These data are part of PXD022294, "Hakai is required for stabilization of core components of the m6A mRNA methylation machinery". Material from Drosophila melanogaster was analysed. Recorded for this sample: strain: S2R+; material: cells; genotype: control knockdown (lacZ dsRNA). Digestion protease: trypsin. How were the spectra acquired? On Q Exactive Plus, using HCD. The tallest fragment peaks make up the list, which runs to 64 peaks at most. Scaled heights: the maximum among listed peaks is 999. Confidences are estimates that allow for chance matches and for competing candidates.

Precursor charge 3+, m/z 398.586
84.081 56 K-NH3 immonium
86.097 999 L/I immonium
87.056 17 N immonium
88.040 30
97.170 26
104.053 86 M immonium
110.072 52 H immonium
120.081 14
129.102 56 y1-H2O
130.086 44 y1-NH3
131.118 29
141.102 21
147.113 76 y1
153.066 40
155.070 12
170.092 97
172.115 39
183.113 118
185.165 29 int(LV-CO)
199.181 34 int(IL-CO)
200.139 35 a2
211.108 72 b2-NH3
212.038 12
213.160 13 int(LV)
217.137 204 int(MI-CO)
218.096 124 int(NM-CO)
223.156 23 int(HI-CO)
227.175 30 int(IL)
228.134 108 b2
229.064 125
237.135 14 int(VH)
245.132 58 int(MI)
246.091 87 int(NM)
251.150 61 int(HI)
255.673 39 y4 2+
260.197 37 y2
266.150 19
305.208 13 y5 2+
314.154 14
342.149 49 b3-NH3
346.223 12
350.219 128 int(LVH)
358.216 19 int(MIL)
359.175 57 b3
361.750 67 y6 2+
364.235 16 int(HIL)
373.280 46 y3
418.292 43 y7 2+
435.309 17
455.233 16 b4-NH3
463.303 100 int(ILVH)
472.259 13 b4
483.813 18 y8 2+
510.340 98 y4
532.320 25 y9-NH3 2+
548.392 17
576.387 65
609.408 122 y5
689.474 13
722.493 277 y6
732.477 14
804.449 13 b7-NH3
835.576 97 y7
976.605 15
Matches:
1) LNMILVHILK, probability 99%
Modified residues: none
Molecular formula: C56H100N14O12S
Theoretical neutral mass: 1192.7366 Da
Backbone bonds with an ion: 8 of 9
Protein match: Exportin-1 (emb, Q9TVM2)